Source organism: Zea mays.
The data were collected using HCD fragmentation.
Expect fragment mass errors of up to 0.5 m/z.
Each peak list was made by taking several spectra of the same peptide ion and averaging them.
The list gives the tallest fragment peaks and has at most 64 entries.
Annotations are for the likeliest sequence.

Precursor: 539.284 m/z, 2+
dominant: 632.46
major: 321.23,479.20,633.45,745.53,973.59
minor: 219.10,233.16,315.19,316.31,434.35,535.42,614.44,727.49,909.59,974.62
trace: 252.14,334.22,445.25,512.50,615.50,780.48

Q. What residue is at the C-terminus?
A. Lysine, K.

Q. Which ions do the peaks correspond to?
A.
321.23,y3 +SSK
434.35,y4 +I
535.42,y5 +T
632.46,y6 +P
745.53,y7 +L
614.44,y6-H2O
727.49,y7-H2O
315.19,b3-H2O
316.31,b3-NH3
633.45,y6 iso1

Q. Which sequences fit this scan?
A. NAM(ox)LPTISSK
Confidence: 0.99

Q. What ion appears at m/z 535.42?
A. m/z 535.42 corresponds to y5, i.e. the last 5 residues (TISSK), charge 1+.